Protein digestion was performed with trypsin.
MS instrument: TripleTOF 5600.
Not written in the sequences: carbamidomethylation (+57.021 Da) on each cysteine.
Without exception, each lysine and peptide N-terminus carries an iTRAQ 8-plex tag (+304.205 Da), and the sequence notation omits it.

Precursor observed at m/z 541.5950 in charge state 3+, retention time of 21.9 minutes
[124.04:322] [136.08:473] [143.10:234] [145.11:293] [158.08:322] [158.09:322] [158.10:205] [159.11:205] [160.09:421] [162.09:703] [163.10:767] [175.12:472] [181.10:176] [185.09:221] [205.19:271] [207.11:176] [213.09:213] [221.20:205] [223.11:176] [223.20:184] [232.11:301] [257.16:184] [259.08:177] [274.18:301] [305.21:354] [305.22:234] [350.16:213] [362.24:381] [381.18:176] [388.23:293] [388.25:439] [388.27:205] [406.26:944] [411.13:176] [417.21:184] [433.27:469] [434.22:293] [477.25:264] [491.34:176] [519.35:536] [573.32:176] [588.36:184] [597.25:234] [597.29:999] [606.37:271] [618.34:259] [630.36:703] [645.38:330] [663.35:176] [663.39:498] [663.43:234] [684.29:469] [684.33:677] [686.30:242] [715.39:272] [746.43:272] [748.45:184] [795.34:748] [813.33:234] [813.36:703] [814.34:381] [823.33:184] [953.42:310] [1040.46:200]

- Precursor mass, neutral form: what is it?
  First m/z − 1.00728, then × 3: 1621.763 Da.

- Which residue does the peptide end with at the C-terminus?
  The residue is arginine (R).

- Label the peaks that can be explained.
  m/z 136.08: imm Y
m/z 158.09: y1-NH3
m/z 175.12: y1
m/z 257.16: y2-NH3
m/z 274.18: y2
m/z 406.26: b1
m/z 434.22: y3
m/z 519.35: b2
m/z 588.36: b3-H2O
m/z 597.29: y4
m/z 606.37: b3
m/z 645.38: b4-H2O
m/z 663.39: b4
m/z 746.43: b5-CH4SO
m/z 795.34: y6-H2O
m/z 813.36: y6

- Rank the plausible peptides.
  TLSGM[Oxidation]ESYCVR (99%)

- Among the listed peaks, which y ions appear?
  y1, y2, y3, y4 and y6.

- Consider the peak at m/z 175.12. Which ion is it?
  The identity of the m/z 175.12 peak is y1: the last residue (R), charge 1+.

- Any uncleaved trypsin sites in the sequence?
  Zero missed sites.

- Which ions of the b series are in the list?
  b1, b2, b3 and b4.